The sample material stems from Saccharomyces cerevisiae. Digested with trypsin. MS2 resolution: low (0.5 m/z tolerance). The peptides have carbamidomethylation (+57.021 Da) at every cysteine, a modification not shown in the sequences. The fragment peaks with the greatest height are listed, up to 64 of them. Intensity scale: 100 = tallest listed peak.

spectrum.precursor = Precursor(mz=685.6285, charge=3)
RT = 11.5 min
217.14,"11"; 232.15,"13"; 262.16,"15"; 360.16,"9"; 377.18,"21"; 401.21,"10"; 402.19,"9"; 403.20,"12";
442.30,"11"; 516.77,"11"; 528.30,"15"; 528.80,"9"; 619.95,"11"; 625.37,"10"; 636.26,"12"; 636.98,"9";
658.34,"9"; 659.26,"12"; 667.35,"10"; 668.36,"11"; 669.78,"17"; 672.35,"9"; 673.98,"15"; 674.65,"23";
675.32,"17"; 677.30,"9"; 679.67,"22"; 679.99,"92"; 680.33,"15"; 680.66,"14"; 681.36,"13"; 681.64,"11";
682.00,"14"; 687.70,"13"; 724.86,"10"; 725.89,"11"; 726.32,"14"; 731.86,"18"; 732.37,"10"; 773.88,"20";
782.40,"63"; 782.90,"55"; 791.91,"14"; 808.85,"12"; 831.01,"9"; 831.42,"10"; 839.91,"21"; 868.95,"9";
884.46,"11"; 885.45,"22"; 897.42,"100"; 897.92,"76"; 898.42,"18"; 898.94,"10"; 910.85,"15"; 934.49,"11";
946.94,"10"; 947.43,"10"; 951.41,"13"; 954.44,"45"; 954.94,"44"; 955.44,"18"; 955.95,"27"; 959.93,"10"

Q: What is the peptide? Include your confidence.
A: FNDDTEYDNHSFQPTPK - very strong

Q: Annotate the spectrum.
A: 262.16 b2, 360.16 b3-NH3, 377.18 b3, 442.30 y4, 528.30 y9^2, 667.35 y11^2, 669.78 b11^2, 679.99 precursor-H2O^3, 731.86 y12^2, 782.40 y13^2, 839.91 y14^2, 885.45 b7, 897.42 y15^2, 954.44 y16^2

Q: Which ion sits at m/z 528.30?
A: The peak at m/z 528.30 is the ion y9^2, which here means the last 9 residues (NHSFQPTPK), charge 2+.